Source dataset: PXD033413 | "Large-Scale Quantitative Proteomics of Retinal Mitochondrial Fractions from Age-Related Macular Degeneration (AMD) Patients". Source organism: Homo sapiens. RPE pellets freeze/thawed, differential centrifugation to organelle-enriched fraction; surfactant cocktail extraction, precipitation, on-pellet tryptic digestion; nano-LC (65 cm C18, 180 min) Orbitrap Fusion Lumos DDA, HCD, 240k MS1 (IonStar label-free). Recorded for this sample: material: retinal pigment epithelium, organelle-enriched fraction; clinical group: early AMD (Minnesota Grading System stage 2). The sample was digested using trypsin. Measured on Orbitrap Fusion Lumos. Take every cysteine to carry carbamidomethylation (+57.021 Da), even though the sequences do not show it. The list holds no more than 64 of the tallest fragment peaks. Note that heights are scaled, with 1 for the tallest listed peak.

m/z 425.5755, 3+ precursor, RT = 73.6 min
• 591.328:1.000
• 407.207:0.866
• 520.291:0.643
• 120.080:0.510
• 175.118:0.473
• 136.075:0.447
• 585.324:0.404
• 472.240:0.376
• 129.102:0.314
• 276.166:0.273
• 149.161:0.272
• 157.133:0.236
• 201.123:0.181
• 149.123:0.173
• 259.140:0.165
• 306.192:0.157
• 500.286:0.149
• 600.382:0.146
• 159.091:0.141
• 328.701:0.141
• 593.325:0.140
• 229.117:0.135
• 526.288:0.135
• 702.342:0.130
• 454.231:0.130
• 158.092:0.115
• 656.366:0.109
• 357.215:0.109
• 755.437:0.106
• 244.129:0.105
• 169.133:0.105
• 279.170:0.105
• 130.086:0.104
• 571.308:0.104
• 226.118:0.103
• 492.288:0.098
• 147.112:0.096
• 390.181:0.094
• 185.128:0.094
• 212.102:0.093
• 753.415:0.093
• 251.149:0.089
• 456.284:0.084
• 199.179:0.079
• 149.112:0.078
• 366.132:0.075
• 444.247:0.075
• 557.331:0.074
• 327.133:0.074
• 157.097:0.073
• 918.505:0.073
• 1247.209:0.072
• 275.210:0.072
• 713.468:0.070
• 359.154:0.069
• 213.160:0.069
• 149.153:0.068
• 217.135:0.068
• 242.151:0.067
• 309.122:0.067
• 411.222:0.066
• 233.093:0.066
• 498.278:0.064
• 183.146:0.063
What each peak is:
- 591.328: y5
- 407.207: y3
- 520.291: y4
- 175.118: y1
- 585.324: b5
- 472.240: b4
- 276.166: y2
- 157.133: internal AL-CO
- 201.123: a2
- 259.140: y2-NH3
- 500.286: b9^2
- 229.117: b2
- 454.231: b4-H2O
- 158.092: y1-NH3
- 357.215: b3
- 755.437: b7
- 244.129: internal DK
- 390.181: y3-NH3
- 185.128: internal AL
- 456.284: internal KDIV
- 444.247: a4
- 557.331: a5
- 918.505: y8
- 359.154: internal DKD
- 213.160: internal IV
- 233.093: internal MT
Suggested sequence: LDKDIVALMTR
Posterior probability: 0.99
Alternatives: nothing close
Mods: none
Molecular formula: C55H99N15O17S
Calculated monoisotopic mass: 1273.7064 Da
Mass error: -1.4 ppm
Intensity explained: 56%
Backbone bonds with an ion: 9 of 10
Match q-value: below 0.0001
Protein match: DNA topoisomerase 2-beta (TOP2B, Q02880)
Taxon: Homo sapiens
Neutral mass: 1273.705 Da
Residues the ladder does not order: L1-D2